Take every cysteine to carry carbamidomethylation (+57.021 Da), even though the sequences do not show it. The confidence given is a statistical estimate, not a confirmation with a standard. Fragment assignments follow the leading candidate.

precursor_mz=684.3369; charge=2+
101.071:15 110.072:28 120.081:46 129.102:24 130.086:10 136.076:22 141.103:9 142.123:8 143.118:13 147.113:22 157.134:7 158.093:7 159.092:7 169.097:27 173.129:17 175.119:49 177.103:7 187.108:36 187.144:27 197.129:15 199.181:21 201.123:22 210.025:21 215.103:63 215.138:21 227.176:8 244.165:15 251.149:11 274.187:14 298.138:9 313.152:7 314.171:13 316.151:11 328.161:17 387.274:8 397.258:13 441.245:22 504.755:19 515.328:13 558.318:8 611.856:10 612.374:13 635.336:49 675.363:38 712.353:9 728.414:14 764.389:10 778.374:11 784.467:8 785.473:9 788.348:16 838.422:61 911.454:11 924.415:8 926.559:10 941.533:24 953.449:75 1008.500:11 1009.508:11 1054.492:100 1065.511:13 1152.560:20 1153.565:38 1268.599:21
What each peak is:
y(1)	175.12
y(2)	274.19
y(3)	387.27
y(4)	515.33
y(5)	675.36
y(6)	838.42
y(7)	953.45
y(8)	1054.49
y(9)	1153.57
y(10)	1268.60
b(2)	215.10
b(3)	314.17
y(1)-NH3	158.09
a(2)	187.11
internal VT-CO	173.13
internal VT	201.12
internal N(+0.98)VT-H2O	298.14
internal N(+0.98)VT	316.15
imm Q	101.07
imm Y	136.08
Candidates, best first: {"VN(+0.98)VTDYCQLVR": 0.99}
Elemental formula: C58H94N16O20S | Theoretical neutral mass: 1366.6551 Da | Error: +3.0 ppm | Intensity explained: 48% | Backbone bonds with an ion: 10 of 10 | Source protein: Fibrillin-1 (FBN1, P35555) | Measured neutral mass: 1366.659 Da | Order taken from the database: none

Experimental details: The sample derives from Homo sapiens. Recorded for this sample: material: lung tissue; clinical group: adjacent non-malignant lung tissue; method: nanoLC-MS/MS, Q Exactive Plus, data-dependent, label-free. Acquired with HCD fragmentation.